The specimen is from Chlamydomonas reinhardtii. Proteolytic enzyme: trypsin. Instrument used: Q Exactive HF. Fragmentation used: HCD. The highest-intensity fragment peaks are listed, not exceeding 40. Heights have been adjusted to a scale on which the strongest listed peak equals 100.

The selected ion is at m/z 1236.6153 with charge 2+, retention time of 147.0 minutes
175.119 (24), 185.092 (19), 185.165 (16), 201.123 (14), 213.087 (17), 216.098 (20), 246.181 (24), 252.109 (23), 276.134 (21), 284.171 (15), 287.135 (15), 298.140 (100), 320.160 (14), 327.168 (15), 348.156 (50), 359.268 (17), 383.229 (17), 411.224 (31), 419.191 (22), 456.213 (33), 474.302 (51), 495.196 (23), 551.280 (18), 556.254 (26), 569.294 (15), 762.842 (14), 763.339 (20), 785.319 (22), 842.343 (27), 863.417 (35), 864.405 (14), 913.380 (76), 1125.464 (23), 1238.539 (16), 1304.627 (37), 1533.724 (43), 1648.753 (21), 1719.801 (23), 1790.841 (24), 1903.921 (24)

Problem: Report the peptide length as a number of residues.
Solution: Length: 23 residues.

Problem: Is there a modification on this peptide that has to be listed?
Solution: Yes, the following: acetylation on the N-terminus.

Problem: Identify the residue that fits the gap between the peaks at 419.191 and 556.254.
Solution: The spacing comes out at 137.063. That corresponds to histidine (H), residue mass 137.059.

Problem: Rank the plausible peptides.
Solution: (ac)-AAYAHNDGAPDISQAFQNTVLVK
Probability: 0.99

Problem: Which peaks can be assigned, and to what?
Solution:
ion	m/z
b2	185.092
y2	246.181
int SQA	287.135
a3	320.160
b3	348.156
y3	359.268
b4	419.191
b5	556.254
b15(2+)	762.842
b15(2+)+i	763.339
b7	785.319
b8	842.343
b9	913.380
b11	1125.464
b12	1238.539

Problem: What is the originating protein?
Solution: Uncharacterized protein (CHLRE_13g573500v5, A8HSW0), residues 2 to 24.

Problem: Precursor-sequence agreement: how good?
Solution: The theoretical value, m/z 1236.6113, yields a relative error of +3.2 ppm.